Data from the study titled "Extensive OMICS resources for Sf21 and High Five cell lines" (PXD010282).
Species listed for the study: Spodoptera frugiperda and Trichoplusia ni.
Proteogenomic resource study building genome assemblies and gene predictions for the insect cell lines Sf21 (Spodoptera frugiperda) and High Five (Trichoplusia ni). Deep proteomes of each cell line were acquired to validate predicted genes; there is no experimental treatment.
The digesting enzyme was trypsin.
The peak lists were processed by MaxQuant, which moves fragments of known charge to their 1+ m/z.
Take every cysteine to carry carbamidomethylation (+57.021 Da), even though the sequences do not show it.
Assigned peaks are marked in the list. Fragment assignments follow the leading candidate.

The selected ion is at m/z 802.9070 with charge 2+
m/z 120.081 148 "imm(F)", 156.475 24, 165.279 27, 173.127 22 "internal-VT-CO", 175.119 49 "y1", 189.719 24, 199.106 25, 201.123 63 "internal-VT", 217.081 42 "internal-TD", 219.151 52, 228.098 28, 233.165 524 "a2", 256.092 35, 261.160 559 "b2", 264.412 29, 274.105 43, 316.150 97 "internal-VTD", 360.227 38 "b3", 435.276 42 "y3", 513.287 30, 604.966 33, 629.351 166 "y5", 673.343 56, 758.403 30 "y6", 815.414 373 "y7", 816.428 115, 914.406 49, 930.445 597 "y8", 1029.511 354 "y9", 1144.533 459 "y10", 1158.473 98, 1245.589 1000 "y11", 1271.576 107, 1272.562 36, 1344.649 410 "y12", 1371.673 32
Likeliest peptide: LFVTDVDGEGHFLR, probability 99%
Elemental formula: C73H109N19O22 | Calculated mass: 1603.7995 Da | Error: -0.0 ppm | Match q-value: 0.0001 | From protein: Maternal protein tudor-like isoform X1 (LOC113498000, A0A7E5VZE7) | Protein positions: 13-26 | Observed mass: 1603.799 Da | Order taken from the database: L1-F2, G10-H11, F12-L13